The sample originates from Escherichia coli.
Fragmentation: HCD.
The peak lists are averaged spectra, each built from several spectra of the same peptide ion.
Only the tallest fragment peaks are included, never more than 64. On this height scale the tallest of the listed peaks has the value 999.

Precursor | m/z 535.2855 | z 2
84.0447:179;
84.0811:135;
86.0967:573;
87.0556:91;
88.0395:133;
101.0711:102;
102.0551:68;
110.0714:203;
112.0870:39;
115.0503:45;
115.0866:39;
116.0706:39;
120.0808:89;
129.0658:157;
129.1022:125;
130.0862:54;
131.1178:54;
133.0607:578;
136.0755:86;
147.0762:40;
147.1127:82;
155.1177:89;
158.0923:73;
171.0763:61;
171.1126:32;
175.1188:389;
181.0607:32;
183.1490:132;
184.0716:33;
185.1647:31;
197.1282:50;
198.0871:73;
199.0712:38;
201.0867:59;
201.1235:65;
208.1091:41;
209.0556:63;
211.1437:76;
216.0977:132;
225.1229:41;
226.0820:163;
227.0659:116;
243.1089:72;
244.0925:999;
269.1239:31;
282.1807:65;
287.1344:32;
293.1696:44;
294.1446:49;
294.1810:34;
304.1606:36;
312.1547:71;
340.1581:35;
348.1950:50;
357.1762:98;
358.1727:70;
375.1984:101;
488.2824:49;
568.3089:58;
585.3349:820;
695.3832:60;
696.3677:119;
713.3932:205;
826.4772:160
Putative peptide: N(deam)QIQPIAER
Confidence in the match: 99%
PTMs: deamidation on N1 | Chemical formula: C45H76N14O16 | Matched intensity: 65% | Backbone bonds with an ion: 7 of 8 | From protein: Lactose operon repressor (lacI, P03023) | Residues whose order the peaks leave open: N1-Q2
Assignments:
84.0447:179 [imm(E-H2O)];
84.0811:135 [?];
86.0967:573 [imm(L/I)];
87.0556:91 [?];
88.0395:133 [a1];
101.0711:102 [imm(Q)];
102.0551:68 [imm(E)];
110.0714:203 [?];
112.0870:39 [imm(R-NH3)];
115.0503:45 [?];
115.0866:39 [?];
116.0706:39 [?];
120.0808:89 [?];
129.0658:157 [?];
129.1022:125 [?];
130.0862:54 [?];
131.1178:54 [?];
133.0607:578 [?];
136.0755:86 [?];
147.0762:40 [?];
147.1127:82 [?];
155.1177:89 [?];
158.0923:73 [y1-NH3];
171.0763:61 [?];
171.1126:32 [?];
175.1188:389 [y1];
181.0607:32 [?];
183.1490:132 [int. PI-CO];
184.0716:33 [?];
185.1647:31 [?];
197.1282:50 [?];
198.0871:73 [?];
199.0712:38 [?];
201.0867:59 [int. AE];
201.1235:65 [?];
208.1091:41 [?];
209.0556:63 [?];
211.1437:76 [int. PI];
216.0977:132 [a2];
225.1229:41 [?];
226.0820:163 [b2-H2O];
227.0659:116 [b2-NH3];
243.1089:72 [?];
244.0925:999 [b2];
269.1239:31 [?];
282.1807:65 [int. PIA];
287.1344:32 [y2-NH3];
293.1696:44 [y5^2];
294.1446:49 [?];
294.1810:34 [?];
304.1606:36 [y2];
312.1547:71 [?];
340.1581:35 [?];
348.1950:50 [y6-H2O^2];
357.1762:98 [b3];
358.1727:70 [y3-NH3];
375.1984:101 [y3];
488.2824:49 [y4];
568.3089:58 [y5-NH3];
585.3349:820 [y5];
695.3832:60 [?];
696.3677:119 [y6-NH3];
713.3932:205 [y6];
826.4772:160 [y7]